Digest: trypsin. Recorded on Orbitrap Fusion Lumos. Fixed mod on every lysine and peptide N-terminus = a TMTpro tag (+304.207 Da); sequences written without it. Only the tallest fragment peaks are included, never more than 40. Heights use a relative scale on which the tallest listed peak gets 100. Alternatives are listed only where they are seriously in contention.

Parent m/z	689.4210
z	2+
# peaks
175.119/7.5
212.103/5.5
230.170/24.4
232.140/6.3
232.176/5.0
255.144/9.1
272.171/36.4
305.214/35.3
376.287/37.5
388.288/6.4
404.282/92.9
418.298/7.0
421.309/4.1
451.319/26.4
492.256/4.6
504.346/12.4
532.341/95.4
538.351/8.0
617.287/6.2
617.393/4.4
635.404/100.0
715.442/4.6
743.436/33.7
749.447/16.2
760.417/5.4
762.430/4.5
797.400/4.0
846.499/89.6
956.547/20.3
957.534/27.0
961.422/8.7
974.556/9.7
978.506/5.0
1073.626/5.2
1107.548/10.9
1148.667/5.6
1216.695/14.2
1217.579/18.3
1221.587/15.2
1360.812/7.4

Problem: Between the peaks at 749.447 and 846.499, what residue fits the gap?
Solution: Gap of 97.052 observed, consistent with residue mass 97.053 for proline (P).

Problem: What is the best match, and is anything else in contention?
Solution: VQPNPSK
How sure: 99%

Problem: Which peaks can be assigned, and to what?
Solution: 635.404 [y3], 532.341 [b2], 404.282 [b1], 846.499 [y5], 376.287 [a1], 305.214 [intact tag], 743.436 [b4], 957.534 [y6-NH3], 451.319 [y1], 956.547 [y6-H2O], 749.447 [y4], 504.346 [a2], 974.556 [y6], 538.351 [y2], 212.103 [internal PN], 715.442 [a4], 617.393 [y3-H2O]